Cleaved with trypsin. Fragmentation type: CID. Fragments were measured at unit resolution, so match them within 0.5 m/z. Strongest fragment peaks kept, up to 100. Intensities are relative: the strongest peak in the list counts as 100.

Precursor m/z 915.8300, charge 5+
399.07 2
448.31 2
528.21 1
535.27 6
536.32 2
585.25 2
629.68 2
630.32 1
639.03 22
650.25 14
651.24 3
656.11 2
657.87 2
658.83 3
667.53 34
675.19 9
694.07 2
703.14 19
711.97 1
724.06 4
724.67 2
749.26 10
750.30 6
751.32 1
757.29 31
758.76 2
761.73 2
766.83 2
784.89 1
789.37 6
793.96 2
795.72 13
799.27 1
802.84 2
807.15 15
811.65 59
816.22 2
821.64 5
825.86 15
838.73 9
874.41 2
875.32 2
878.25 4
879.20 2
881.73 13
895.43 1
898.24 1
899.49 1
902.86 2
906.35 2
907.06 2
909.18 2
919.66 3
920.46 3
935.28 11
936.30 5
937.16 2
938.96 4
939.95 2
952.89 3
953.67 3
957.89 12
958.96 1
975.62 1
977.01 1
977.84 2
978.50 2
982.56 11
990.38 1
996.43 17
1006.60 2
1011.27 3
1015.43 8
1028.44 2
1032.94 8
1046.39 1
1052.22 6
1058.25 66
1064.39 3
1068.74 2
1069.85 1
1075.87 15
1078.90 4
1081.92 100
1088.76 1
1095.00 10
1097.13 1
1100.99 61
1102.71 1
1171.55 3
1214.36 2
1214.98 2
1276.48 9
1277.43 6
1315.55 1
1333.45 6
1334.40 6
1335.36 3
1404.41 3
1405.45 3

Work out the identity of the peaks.
m/z 535.27: y4
m/z 650.25: y5
m/z 749.26: y6
m/z 878.25: y7
m/z 935.28: y8
m/z 1064.39: y9
m/z 1276.48: y11
m/z 639.03: y11(2+)
m/z 1333.45: y12
m/z 667.53: y12(2+)
m/z 881.73: y17(2+)
m/z 957.89: b19(3+)
m/z 996.43: b20(3+)
m/z 1058.25: b22(3+)
m/z 1081.92: b23(3+)
m/z 536.32: y4 13C
m/z 651.24: y5 13C
m/z 750.30: y6 13C
m/z 879.20: y7 13C
m/z 936.30: y8 13C
m/z 1277.43: y11 13C
m/z 1334.40: y12 13C

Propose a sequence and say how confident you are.
[+229.1629]-K[+229.1629]VDVDEYDENK[+229.1629]FVDEEDGGDGQAGPDEGEVDSC[+57.0215]LR
Probability correct: 99%

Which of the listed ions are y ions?
y4, y5, y6, y7, y8, y9, y11, y12 and y17.